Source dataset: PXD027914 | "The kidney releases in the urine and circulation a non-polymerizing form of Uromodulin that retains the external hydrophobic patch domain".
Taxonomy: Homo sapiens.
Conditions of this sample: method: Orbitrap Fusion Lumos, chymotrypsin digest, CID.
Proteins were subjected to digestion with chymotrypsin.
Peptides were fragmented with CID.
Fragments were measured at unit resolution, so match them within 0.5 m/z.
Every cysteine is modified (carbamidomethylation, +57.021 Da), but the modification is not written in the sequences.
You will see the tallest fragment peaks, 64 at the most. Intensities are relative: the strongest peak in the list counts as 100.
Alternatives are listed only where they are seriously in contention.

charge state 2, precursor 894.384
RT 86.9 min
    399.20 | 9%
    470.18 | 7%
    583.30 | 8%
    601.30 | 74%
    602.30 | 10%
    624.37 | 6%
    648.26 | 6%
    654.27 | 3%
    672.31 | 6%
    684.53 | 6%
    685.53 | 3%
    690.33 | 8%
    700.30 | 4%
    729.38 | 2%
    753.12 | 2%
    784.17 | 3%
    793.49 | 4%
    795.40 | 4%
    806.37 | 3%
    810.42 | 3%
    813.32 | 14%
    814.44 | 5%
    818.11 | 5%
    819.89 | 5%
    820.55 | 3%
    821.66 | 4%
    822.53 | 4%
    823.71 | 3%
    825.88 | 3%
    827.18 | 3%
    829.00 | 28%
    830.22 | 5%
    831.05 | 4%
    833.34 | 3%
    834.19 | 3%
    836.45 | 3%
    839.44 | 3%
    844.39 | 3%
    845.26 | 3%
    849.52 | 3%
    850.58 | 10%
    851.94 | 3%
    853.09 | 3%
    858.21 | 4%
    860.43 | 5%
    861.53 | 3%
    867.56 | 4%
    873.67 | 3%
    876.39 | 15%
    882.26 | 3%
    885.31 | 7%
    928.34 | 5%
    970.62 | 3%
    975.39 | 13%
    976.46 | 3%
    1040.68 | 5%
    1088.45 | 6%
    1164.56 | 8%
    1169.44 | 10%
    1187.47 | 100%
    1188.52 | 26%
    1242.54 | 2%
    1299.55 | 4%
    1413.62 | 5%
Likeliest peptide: SPGSCGPGLDCVPEGDAL
Certainty: 90%
Next best: none found
Modifications: only the fixed ones
Molecular formula: C72H114N20O29S2
Monoisotopic mass: 1786.7502 Da
Bond coverage: 6 of 17
Protein: Uromodulin (UMOD, P07911)
Taxon: Homo sapiens
Termini: one end was not made by the enzyme
Residues whose order the peaks leave open: S1-C5, P7-L9, C11-V12, P13-E14, G15-L18
Identified fragments: 583.30 y6-18 | 601.30 y6 | 602.30 y6+i | 672.31 a8 | 795.40 b9-18 | 813.32 b9 | 814.44 b9+i | 860.43 y8 | 861.53 y8+i | 885.31 precursor-18^2 | 928.34 b10 | 975.39 y9 | 976.46 y9+i | 1169.44 b12-18 | 1187.47 b12 | 1188.52 b12+i | 1242.54 y12 | 1299.55 y13 | 1413.62 b14